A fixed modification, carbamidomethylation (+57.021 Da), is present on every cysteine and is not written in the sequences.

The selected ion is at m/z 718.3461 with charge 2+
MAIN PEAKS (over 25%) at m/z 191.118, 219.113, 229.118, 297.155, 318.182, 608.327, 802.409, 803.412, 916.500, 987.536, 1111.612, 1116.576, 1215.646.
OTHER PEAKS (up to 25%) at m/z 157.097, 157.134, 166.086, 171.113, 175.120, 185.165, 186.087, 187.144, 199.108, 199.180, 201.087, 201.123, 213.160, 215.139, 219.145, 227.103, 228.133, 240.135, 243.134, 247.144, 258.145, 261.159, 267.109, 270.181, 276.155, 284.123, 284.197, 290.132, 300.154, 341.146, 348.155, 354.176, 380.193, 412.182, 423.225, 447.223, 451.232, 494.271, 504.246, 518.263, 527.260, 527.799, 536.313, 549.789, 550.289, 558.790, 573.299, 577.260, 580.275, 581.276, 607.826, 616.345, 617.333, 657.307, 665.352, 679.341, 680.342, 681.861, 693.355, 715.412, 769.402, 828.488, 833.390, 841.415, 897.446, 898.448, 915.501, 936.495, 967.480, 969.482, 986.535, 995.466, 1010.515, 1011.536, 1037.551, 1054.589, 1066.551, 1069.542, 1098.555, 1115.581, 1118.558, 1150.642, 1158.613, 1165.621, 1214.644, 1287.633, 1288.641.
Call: GVAEFVGAQPENAF, 60%
Measured neutral mass: 1434.678 Da
Annotation: b2 = 157.097 | y1 = 166.086 | y2-H2O = 219.113 | b3 = 228.133 | b5 = 504.246 | y5 = 577.260 | y8 = 833.390 | b9-H2O = 841.415

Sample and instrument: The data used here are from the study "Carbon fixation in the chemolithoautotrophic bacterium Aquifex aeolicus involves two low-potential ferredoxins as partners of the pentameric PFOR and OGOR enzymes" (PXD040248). Sample from Aquifex aeolicus. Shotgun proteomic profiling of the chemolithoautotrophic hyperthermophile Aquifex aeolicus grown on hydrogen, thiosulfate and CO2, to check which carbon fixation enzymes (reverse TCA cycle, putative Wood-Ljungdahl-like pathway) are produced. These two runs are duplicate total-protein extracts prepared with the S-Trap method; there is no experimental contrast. Recorded for this sample: strain: VF5; material: cells; medium: SME mineral medium with thiosulfate under H2/CO2; time: late exponential phase; extract: total protein extract (5% SDS), S-Trap digestion. The proteins had been digested by trypsin. Fragmentation was carried out by HCD, with Q Exactive as the instrument.